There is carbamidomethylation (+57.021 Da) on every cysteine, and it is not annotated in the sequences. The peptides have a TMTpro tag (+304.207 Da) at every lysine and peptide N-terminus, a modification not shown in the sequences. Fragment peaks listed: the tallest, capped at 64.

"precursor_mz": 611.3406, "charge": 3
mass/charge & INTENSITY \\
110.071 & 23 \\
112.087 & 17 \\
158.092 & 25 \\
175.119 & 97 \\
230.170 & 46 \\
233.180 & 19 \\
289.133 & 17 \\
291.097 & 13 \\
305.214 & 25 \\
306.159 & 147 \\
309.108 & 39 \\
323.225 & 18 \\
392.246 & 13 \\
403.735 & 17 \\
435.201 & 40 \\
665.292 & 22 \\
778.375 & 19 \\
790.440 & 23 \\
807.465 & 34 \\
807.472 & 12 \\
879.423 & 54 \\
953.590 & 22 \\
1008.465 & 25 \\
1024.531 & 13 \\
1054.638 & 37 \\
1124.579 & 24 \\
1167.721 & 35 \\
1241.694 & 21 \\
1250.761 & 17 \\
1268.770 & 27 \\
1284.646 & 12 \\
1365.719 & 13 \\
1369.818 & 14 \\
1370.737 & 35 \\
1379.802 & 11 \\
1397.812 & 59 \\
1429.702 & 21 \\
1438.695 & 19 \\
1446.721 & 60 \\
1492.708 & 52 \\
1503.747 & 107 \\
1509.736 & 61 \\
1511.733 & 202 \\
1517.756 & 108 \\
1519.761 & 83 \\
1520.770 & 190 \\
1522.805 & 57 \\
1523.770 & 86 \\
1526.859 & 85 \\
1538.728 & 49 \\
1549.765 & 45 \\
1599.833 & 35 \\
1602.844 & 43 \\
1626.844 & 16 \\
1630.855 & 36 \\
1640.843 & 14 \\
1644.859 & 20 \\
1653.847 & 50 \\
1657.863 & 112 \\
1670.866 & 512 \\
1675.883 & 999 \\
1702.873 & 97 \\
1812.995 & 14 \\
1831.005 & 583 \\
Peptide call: SKETLTEEMR - near certain, 99%
Mass error: -0.4 ppm
Explained intensity: 17%
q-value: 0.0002
Protein's organism: Rattus norvegicus
Assignments: Imm-R-17 112.087 | y1-17 158.092 | y1 175.119 | y2-17 289.133 | whole tag 305.214 | y2 306.159 | b1 392.246 | y3 435.201 | y5 665.292 | y6 778.375 | y7 879.423 | b3 953.590 | y8 1008.465 | b4 1054.638 | b5 1167.721 | b6-18 1250.761 | b6 1268.770 | a7 1369.818 | b7-18 1379.802 | b7 1397.812 | b8 1526.859

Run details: The sample was taken from Rattus norvegicus. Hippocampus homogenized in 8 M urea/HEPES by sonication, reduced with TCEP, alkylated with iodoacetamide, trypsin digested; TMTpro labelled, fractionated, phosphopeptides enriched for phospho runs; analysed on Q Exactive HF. Experimental condition: material: hippocampus; time: young adult (8 weeks old at start); tmt mix: ethanol gavage and water gavage rats; fraction: 23. Enzyme: trypsin. Spectra were acquired on Q Exactive HF.